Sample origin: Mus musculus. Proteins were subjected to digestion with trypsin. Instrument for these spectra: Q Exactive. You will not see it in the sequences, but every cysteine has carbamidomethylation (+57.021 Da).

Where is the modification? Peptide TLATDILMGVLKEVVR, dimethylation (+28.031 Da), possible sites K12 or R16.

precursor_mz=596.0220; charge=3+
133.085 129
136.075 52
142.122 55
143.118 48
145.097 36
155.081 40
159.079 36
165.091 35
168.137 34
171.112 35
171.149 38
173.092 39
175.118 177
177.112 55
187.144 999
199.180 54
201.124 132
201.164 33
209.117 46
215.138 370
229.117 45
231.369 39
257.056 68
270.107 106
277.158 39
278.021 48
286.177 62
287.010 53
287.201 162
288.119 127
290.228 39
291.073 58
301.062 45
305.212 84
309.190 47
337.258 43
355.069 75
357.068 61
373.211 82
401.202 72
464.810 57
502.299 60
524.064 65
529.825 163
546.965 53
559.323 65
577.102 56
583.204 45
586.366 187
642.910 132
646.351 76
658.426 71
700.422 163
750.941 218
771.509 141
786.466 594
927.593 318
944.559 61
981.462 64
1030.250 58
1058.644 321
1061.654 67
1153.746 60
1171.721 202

y1 at 175.118 and y4 at 502.299 can be matched with the modification on K12, but not with it on R16. Site = K12; peptide = TLATDILMGVLK(me2)EVVR.

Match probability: 90%
Fragment matches: y1 175.118, y4 502.299, y5 658.426, y6 771.509, y8 927.593, y9 1058.644, y9^2 529.825, y10 1171.721, y10^2 586.366, y11^2 642.910, y12^2 700.422, y13^2 750.941, y14^2 786.466, b2 215.138, b3 286.177, a2 187.144, int AT-CO 145.097, int AT-H2O 155.081, int AT 173.092, int DI-CO 201.124, int DI 229.117, int ATD-H2O 270.107, int ATD 288.119, int LATD 401.202